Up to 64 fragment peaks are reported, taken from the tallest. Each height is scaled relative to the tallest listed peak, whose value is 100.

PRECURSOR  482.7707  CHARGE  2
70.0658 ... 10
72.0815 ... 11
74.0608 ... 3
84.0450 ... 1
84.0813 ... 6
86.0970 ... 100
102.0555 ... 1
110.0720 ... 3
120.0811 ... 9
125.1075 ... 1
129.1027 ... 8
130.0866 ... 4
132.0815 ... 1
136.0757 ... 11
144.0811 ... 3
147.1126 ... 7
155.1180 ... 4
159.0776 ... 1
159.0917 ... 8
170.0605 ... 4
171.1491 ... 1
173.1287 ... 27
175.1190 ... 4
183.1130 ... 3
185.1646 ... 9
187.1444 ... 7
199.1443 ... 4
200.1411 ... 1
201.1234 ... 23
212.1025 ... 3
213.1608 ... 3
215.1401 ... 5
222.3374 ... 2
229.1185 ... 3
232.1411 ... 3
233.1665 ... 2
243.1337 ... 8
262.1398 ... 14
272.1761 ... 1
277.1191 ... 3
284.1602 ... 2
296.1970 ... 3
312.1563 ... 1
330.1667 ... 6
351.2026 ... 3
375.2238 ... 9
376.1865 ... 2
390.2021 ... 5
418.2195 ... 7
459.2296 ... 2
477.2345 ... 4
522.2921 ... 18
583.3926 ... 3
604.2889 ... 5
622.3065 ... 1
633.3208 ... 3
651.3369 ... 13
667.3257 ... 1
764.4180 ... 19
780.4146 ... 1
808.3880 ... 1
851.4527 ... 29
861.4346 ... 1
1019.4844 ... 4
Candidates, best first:
- LSLEFLDK | 99%
Molecular formula: C45H73N9O14
Matched intensity: 71%
Bond coverage: 7 of 7
Source protein: Vacuolar proton pump subunit B (SMACR_06242, A0A8S8ZRD6)
Protein positions: 425-432
Organism: Sordaria macrospora
Precursor neutral mass: 963.527 Da
Peak assignments:
70.0658 ... 10 (?)
72.0815 ... 11 (?)
74.0608 ... 3 (?)
84.0450 ... 1 (imm. E-H2O)
84.0813 ... 6 (imm. K-NH3)
86.0970 ... 100 (imm. L/I)
102.0555 ... 1 (imm. E)
110.0720 ... 3 (?)
120.0811 ... 9 (imm. F)
125.1075 ... 1 (?)
129.1027 ... 8 (y(1)-H2O)
130.0866 ... 4 (y(1)-NH3)
132.0815 ... 1 (?)
136.0757 ... 11 (?)
144.0811 ... 3 (?)
147.1126 ... 7 (y(1))
155.1180 ... 4 (?)
159.0776 ... 1 (?)
159.0917 ... 8 (?)
170.0605 ... 4 (?)
171.1491 ... 1 (?)
173.1287 ... 27 (a(2))
175.1190 ... 4 (?)
183.1130 ... 3 (b(2)-H2O)
185.1646 ... 9 (?)
187.1444 ... 7 (?)
199.1443 ... 4 (?)
200.1411 ... 1 (?)
201.1234 ... 23 (b(2))
212.1025 ... 3 (?)
213.1608 ... 3 (?)
215.1401 ... 5 (internal-LE-CO)
222.3374 ... 2 (?)
229.1185 ... 3 (internal-LD)
232.1411 ... 3 (?)
233.1665 ... 2 (?)
243.1337 ... 8 (internal-LE)
262.1398 ... 14 (y(2))
272.1761 ... 1 (?)
277.1191 ... 3 (internal-EF)
284.1602 ... 2 (?)
296.1970 ... 3 (b(3)-H2O)
312.1563 ... 1 (internal-SLE-H2O)
330.1667 ... 6 (internal-SLE)
351.2026 ... 3 (?)
375.2238 ... 9 (y(3))
376.1865 ... 2 (internal-FLD)
390.2021 ... 5 (internal-LEF)
418.2195 ... 7 (?)
459.2296 ... 2 (?)
477.2345 ... 4 (internal-SLEF)
522.2921 ... 18 (y(4))
583.3926 ... 3 (?)
604.2889 ... 5 (?)
622.3065 ... 1 (?)
633.3208 ... 3 (y(5)-H2O)
651.3369 ... 13 (y(5))
667.3257 ... 1 (?)
764.4180 ... 19 (y(6))
780.4146 ... 1 (?)
808.3880 ... 1 (?)
851.4527 ... 29 (y(7))
861.4346 ... 1 (?)
1019.4844 ... 4 (?)

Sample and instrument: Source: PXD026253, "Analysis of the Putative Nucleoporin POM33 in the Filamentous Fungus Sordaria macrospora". This one is from Sordaria macrospora. The sample: material: mycelium; medium: biomalt maize medium (BMM), liquid; time: 3 days growth; extract: anti-TagRFP-T pulldown, in-gel tryptic digest. Enzymatic digestion was performed using trypsin. The measurements were made on Q Exactive HF. The software merged each recognised isotope cluster into one peak at charge 1.